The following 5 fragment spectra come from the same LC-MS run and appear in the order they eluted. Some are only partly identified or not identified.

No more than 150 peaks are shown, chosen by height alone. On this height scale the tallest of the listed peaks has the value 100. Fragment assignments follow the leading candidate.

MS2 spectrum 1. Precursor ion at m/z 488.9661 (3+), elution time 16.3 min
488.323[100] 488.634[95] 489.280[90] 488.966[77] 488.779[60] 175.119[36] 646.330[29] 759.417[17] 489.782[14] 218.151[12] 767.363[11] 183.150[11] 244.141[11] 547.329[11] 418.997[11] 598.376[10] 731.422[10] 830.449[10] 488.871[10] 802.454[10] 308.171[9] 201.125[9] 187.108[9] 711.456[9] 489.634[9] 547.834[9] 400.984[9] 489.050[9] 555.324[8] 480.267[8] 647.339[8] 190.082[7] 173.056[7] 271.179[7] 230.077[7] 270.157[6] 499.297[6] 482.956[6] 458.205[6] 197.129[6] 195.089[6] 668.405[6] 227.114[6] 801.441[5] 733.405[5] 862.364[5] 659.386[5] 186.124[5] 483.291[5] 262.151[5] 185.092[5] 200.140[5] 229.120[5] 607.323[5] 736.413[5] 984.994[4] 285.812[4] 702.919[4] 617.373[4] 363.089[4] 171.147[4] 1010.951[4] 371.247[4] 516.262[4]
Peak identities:
- y1, 175.119
- y3++, 186.124
- b4++, 270.157
- y3, 371.247
- prec-NH3+++, 482.956
- prec-NH3+++ isotope, 483.291
- prec+++, 488.634
- prec+++ isotope, 488.966
- y4, 499.297
- b9++, 547.329
- b9++ isotope, 547.834
- y5, 598.376
- y6, 711.456
- b6-NH3, 736.413
Candidates, best first:
1. RRPELTLVQPVR at M+1 - secure, 99%
Molecular formula: C64H114N22O17
Source protein: Actin like 9 (ACTL9, M3Y708)

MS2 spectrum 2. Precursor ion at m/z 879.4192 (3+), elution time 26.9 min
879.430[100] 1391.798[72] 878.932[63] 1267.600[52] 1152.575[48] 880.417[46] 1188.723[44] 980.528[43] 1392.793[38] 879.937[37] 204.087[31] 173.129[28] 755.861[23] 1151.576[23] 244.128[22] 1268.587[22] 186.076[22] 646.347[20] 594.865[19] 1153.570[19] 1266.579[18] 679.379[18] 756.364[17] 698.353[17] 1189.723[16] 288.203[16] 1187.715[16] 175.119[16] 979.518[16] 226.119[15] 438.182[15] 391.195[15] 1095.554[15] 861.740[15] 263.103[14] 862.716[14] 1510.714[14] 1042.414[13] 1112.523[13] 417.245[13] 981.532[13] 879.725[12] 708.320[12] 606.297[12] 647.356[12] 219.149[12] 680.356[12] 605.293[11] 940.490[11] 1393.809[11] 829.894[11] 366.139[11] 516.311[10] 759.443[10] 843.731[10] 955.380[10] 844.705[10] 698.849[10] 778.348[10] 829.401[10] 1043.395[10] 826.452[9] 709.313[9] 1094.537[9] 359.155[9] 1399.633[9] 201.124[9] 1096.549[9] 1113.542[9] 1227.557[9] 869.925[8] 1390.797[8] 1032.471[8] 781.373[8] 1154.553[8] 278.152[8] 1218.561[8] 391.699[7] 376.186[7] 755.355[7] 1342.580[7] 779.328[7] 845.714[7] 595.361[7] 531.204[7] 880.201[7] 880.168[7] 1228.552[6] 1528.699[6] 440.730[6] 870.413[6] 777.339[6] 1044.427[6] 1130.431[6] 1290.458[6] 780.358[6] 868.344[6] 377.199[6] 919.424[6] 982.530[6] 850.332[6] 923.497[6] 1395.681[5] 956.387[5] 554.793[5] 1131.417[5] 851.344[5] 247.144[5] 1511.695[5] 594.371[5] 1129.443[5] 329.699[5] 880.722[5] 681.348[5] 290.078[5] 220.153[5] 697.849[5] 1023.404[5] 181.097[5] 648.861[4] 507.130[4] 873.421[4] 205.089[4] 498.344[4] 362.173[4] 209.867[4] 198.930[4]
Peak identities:
- a2, 173.129
- y1, 175.119
- b2, 201.124
- b7++, 391.195
- b7++ isotope, 391.699
- y3, 417.245
- b8++, 440.730
- y4, 516.311
- b10++, 554.793
- y5, 679.379
- b7, 781.373
- y6, 826.452
- prec-NH3+++, 873.421
- y16-NH3++, 919.424
- y7, 940.490
- y9-H2O, 1094.537
- y9, 1112.523
- y10, 1227.557
- y10 isotope, 1228.552
- y22++, 1267.600
- y11, 1342.580
- y12, 1399.633
Candidates, best first:
1. TVKADEHVIDQGDDGDNFYVIER at M+1 - secure, 98%
Molecular formula: C113H171N31O42

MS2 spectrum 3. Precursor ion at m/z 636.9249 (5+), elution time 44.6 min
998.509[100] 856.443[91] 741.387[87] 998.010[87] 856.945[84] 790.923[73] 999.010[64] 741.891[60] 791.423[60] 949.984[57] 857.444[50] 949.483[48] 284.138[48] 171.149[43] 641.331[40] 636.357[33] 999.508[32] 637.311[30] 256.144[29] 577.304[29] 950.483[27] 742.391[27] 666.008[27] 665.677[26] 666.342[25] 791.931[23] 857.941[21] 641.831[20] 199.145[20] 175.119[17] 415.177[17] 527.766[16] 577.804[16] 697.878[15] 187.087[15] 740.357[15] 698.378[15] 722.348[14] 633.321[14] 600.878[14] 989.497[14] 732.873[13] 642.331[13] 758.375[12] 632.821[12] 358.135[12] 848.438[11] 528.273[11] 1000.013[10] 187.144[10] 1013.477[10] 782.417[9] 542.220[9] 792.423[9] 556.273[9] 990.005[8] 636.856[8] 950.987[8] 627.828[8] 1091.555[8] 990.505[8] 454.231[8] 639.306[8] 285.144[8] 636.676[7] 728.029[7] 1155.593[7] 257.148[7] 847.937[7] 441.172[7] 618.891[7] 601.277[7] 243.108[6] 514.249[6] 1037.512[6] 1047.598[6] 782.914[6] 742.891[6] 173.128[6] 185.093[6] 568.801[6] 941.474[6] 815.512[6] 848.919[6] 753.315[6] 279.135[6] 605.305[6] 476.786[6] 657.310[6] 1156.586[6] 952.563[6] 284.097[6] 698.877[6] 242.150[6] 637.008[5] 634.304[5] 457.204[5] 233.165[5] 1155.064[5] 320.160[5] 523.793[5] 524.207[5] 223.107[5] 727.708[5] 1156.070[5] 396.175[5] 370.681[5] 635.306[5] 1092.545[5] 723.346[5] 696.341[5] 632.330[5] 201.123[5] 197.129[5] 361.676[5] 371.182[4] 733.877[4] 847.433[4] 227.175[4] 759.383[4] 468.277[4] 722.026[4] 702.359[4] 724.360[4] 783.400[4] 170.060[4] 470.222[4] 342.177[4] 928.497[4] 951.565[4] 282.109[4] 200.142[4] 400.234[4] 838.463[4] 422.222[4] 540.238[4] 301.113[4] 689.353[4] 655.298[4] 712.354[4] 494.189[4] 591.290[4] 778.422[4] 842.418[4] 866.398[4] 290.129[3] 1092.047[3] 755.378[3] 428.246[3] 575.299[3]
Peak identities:
- a2, 171.149
- int SL-CO, 173.128
- y1, 175.119
- b2, 199.145
- int SL, 201.123
- int LQ, 242.150
- int GGQ, 243.108
- int WP-CO, 256.144
- int WP-CO isotope, 257.148
- int WP, 284.138
- int WP isotope, 285.144
- int GQD, 301.113
- int VGGQ, 342.177
- int GGQD, 358.135
- int PWM, 415.177
- y7++, 454.231
- y3, 468.277
- int WPW, 470.222
- int PWMV, 514.249
- y8++, 527.766
- b6, 556.273
- y9++, 577.304
- y9++ isotope, 577.804
- int PWMVS, 601.277
- y10-H2O++, 632.330
- y10-NH3++, 632.821
- y15+++, 633.321
- b7-H2O, 639.306
- y10++, 641.331
- y10++ isotope, 641.831
- y10++ 2nd isotope, 642.331
- b7, 657.310
- y16+++, 665.677
- y16+++ isotope, 666.008
- y16+++ 2nd isotope, 666.342
- y11-NH3++, 689.353
- y11++, 697.878
- y11++ isotope, 698.378
- y11++ 2nd isotope, 698.877
- y5-NH3, 702.359
- y17+++, 727.708
- y12-NH3++, 732.873
- b8-H2O, 740.357
- y12++, 741.387
- y12++ isotope, 741.891
- y12++ 2nd isotope, 742.391
- y12++ 3rd isotope, 742.891
- b8, 758.375
- b8 isotope, 759.383
- y13-NH3++, 782.417
- y13-NH3++ isotope, 782.914
- y13++, 790.923
- y13++ isotope, 791.423
- y13++ 2nd isotope, 791.931
- y14-H2O++, 847.433
- y14-NH3++, 847.937
- y14-NH3++ isotope, 848.438
- y14++, 856.443
- y14++ isotope, 856.945
- y14++ 2nd isotope, 857.444
- y14++ 3rd isotope, 857.941
- y15++, 949.483
- y15++ isotope, 949.984
- y15++ 2nd isotope, 950.483
- y15++ 3rd isotope, 950.987
- y16-NH3++, 989.497
- y16-NH3++ isotope, 990.005
- y16-NH3++ 2nd isotope, 990.505
- y16++, 998.010
- y16++ isotope, 998.509
- y16++ 2nd isotope, 999.010
- y16++ 3rd isotope, 999.508
- y8-NH3, 1037.512
- y19++, 1155.064
Candidates, best first:
1. VVGGQDTTIGAWPWMVSLQVFTSHNHRR at M+1 - secure, 99%
Molecular formula: C142H215N43O39S
Source protein: Acrosin (ACR, M3XRX2)

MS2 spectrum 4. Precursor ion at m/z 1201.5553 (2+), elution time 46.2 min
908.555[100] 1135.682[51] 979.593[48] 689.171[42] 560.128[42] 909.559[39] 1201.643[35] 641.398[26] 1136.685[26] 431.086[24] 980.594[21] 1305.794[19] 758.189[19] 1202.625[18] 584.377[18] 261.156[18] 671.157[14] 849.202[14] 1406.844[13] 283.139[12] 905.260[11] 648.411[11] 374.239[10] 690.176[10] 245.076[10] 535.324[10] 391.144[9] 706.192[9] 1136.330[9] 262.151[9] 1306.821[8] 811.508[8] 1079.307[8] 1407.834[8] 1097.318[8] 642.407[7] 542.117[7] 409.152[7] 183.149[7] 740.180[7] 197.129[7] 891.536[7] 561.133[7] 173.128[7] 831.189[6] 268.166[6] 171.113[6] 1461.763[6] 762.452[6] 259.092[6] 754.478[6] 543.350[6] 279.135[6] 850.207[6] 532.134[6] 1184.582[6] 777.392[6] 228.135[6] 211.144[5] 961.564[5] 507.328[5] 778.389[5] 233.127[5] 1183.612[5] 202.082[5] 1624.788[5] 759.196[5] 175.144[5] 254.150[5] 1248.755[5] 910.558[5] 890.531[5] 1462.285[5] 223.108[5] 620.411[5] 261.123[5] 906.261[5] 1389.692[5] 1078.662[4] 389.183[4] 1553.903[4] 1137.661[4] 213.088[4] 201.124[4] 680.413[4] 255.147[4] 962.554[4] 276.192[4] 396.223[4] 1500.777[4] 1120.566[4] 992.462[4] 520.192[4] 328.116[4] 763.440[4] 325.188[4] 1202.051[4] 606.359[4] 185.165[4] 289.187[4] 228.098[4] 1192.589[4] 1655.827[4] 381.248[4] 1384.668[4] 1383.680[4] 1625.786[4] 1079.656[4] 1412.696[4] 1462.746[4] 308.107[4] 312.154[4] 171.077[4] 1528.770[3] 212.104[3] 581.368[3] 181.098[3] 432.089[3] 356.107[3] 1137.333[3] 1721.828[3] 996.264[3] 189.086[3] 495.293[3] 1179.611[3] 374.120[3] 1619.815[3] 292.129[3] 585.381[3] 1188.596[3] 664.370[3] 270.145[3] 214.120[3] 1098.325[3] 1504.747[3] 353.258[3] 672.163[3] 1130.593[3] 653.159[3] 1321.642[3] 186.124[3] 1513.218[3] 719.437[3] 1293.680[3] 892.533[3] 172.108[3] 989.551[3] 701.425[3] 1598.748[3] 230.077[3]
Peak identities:
- int GI, 171.113
- int PI-CO, 183.149
- int PI, 211.144
- int IN, 228.135
- int DE, 245.076
- int EE, 259.092
- y2, 261.156
- int VAP, 268.166
- int C(+57.02)F, 308.107
- int GVAP, 325.188
- int DEE-H2O, 356.107
- int DEE, 374.120
- y3, 374.239
- int LGPI, 381.248
- int C(+57.02)FT-H2O, 391.144
- int C(+57.02)FT, 409.152
- b4, 431.086
- b4 isotope, 432.089
- a5, 532.134
- int PGLGPI, 535.324
- b5-H2O, 542.117
- b5, 560.128
- b5 isotope, 561.133
- y5, 584.377
- y5 isotope, 585.381
- y6, 641.398
- y6 isotope, 642.407
- b6-H2O, 671.157
- b6-H2O isotope, 672.163
- b6, 689.171
- b6 isotope, 690.176
- y7, 754.478
- y8, 811.508
- b7-H2O, 831.189
- b7, 849.202
- b7 isotope, 850.207
- y9-NH3, 891.536
- y9-NH3 isotope, 892.533
- y9, 908.555
- y9 isotope, 909.559
- y9 2nd isotope, 910.558
- y10, 979.593
- y10 isotope, 980.594
- b8, 996.264
- y11, 1078.662
- b9-H2O, 1079.307
- y11 isotope, 1079.656
- b9, 1097.318
- b9 isotope, 1098.325
- y12, 1135.682
- b10-H2O, 1136.330
- y12 isotope, 1136.685
- b10-H2O isotope, 1137.333
- y14, 1305.794
- y15, 1406.844
- y16, 1553.903
Candidates, best first:
1. C(+39.99)GDDEEC(+57.02)FTGIGVAPGLGPIINK - favoured, 70%

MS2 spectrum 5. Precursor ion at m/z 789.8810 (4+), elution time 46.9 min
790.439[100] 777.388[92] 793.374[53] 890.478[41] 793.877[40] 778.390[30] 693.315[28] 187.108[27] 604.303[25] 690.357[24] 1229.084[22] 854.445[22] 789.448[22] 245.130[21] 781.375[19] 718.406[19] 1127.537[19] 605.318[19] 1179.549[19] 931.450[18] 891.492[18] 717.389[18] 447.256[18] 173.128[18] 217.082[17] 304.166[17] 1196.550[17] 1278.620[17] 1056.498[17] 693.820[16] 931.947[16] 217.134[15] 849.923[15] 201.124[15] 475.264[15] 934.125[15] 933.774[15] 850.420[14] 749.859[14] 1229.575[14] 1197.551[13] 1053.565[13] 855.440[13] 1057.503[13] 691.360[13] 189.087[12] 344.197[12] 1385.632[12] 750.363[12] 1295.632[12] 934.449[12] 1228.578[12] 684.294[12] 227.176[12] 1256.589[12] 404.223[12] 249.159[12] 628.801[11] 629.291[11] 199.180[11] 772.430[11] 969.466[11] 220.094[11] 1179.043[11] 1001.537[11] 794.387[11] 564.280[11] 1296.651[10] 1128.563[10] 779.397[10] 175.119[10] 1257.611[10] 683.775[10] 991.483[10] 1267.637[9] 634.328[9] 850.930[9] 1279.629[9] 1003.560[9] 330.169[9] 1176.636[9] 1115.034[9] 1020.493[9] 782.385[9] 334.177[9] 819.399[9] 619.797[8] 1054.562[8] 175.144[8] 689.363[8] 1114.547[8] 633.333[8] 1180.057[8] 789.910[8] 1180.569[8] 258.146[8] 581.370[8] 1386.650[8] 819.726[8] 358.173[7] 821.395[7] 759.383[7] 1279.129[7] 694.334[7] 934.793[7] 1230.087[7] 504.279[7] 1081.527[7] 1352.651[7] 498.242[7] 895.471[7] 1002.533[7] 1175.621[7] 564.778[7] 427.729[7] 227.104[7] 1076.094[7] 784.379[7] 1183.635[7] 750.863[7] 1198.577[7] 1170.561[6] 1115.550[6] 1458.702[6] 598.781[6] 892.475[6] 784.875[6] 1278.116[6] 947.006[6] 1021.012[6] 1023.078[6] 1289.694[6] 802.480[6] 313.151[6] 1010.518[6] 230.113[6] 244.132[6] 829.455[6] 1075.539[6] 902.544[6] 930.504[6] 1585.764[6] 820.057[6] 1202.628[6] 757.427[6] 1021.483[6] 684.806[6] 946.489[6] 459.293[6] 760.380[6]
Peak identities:
- y1, 175.119
- b2, 187.108
- int GAT, 230.113
- b3, 244.132
- int TGV, 258.146
- int SLE, 330.169
- int PFV, 344.197
- b4, 358.173
- y4, 404.223
- y8++, 427.729
- y5, 475.264
- y11++, 564.280
- y11++ isotope, 564.778
- y6, 604.303
- y12-H2O++, 619.797
- y12++, 628.801
- y13-NH3++, 684.806
- y13++, 693.315
- y13++ isotope, 693.820
- y7, 717.389
- y14++, 749.859
- y14++ isotope, 750.363
- y14++ 2nd isotope, 750.863
- y15-H2O++, 784.379
- y15-H2O++ isotope, 784.875
- y15++, 793.374
- y15++ isotope, 793.877
- y23+++, 819.399
- y16++, 849.923
- y16++ isotope, 850.420
- y8, 854.445
- y8 isotope, 855.440
- y17++, 931.450
- y17++ isotope, 931.947
- y26+++, 933.774
- y9, 969.466
- b10-H2O, 1020.493
- y10, 1056.498
- y10 isotope, 1057.503
- y11, 1127.537
- y22++, 1179.043
- b12-NH3, 1179.549
- b12, 1196.550
- b12 isotope, 1197.551
- y23++, 1228.578
- y23++ isotope, 1229.084
- y12, 1256.589
- a13, 1267.637
- y24++, 1278.116
- b13-NH3, 1278.620
- b13-NH3 isotope, 1279.629
- b13, 1295.632
- y13, 1385.632
- b14, 1458.702
- y15, 1585.764
Candidates, best first:
1. SVGNPFVVESTGVYLSLEEASDHIEAGATR + a sodium ion in place of a proton (+21.982 Da) (site open) - probable, 90%
Source protein: Glyceraldehyde-3-phosphate dehydrogenase, testis-specific (GAPDHS, M3Y5V4)

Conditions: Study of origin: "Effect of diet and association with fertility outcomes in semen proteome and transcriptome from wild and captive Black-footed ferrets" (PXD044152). The biological material was derived from Mustela nigripes. Proteolytic enzyme: trypsin.